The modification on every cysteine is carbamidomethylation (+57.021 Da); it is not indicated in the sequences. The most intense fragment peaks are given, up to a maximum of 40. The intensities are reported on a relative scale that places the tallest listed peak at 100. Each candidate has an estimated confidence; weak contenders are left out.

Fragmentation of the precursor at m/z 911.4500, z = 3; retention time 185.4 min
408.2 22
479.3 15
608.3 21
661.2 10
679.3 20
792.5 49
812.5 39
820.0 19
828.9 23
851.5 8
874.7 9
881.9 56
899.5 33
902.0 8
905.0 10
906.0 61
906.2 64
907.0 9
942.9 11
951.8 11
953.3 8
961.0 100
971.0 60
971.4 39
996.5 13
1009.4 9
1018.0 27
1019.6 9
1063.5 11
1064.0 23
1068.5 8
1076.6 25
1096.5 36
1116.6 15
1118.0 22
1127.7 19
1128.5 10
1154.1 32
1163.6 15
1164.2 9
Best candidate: EIAQVGTISANNDETIGNIIAEAM[Oxidation]NK
Estimated probability: 0.99
Lower-ranked matches: n/a
Elemental formula: C113H190N32O44S
Calculated monoisotopic mass: 2731.3334 Da
Error: -1.9 ppm
Backbone bonds with an ion: 13 of 25
Neutral mass: 2731.328 Da
Residues the ladder does not order: E1-V5, N11-I16, N18-I19, M24-K26
Matched peaks:
408.2 22 y3
479.3 15 y4
608.3 21 y5
661.2 10 unassigned
679.3 20 y6
792.5 49 y7
812.5 39 b8
820.0 19 b16-H2O++
828.9 23 b16++
851.5 8 unassigned
874.7 9 unassigned
881.9 56 y16++
899.5 33 b9
902.0 8 unassigned
905.0 10 unassigned
906.0 61 unassigned
906.2 64 unassigned
907.0 9 unassigned
942.9 11 unassigned
951.8 11 unassigned
953.3 8 unassigned
961.0 100 y18++
971.0 60 b19++
971.4 39 unassigned
996.5 13 unassigned
1009.4 9 unassigned
1018.0 27 y19++
1019.6 9 y9
1063.5 11 b21++
1064.0 23 unassigned
1068.5 8 y20++
1076.6 25 y10
1096.5 36 y21++
1116.6 15 unassigned
1118.0 22 unassigned
1127.7 19 b22++
1128.5 10 unassigned
1154.1 32 b23-H2O++
1163.6 15 b23++
1164.2 9 unassigned

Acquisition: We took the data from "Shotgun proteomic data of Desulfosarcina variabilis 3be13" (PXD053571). The sample was taken from Desulfosarcina variabilis str. Montpellier. Sample conditions: strain: 3be13; material: cell pellet. The sample was digested using trypsin. Measured on Bruker Daltonics amaZon series. Fragment m/z values are accurate only to about 0.5.